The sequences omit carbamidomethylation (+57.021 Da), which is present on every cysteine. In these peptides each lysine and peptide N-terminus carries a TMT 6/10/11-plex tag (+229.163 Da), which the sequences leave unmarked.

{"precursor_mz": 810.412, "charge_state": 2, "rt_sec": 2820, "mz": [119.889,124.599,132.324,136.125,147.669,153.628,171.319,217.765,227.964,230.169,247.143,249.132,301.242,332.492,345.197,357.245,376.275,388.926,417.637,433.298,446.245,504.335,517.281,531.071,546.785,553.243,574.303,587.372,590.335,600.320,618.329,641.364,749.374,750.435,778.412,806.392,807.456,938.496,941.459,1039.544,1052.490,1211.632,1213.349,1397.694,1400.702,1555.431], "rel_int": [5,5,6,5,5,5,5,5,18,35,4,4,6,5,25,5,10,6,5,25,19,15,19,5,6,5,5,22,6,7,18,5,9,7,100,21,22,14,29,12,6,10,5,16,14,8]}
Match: DTATMGYM[Oxidation]AGK
Reliability: 99%
PTMs: oxidation on M8
Theoretical neutral mass: 1618.8101 Da
Share of listed intensity explained: 68%
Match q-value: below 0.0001
Protein match: Heat shock protein 83 (Hsp83, P02828)
Residues: 606-616
Protein's organism: Drosophila melanogaster
Residues the ladder does not order: Y7-M8
Assigned peaks: 230.169 cleaved tag | 345.197 b1 | 376.275 y1 | 433.298 y2 | 446.245 b2 | 504.335 y3 | 517.281 b3 | 587.372 y4-CH4SO | 590.335 a4 | 600.320 b4-H2O | 618.329 b4 | 749.374 b5 | 750.435 y5-CH4SO | 778.412 parent-CH4SO++ | 806.392 b6 | 807.456 y6-CH4SO | 938.496 y7-CH4SO | 1039.544 y8-CH4SO | 1052.490 b8-CH4SO | 1211.632 y10-CH4SO

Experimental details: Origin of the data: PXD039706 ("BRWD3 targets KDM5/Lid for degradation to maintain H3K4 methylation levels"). Derived from Drosophila melanogaster. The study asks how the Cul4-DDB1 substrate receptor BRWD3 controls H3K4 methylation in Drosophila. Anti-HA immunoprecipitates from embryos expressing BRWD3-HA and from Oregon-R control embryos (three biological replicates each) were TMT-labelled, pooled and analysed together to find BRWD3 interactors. Sample details: material: embryos; time: 18-24 h after egg laying; extract: anti-HA immunoprecipitation; mixed conditions: BRWD3-HA IP and Oregon-R control IP, 3 replicates each. Digestion protease: trypsin. Measured on Orbitrap Fusion (HCD).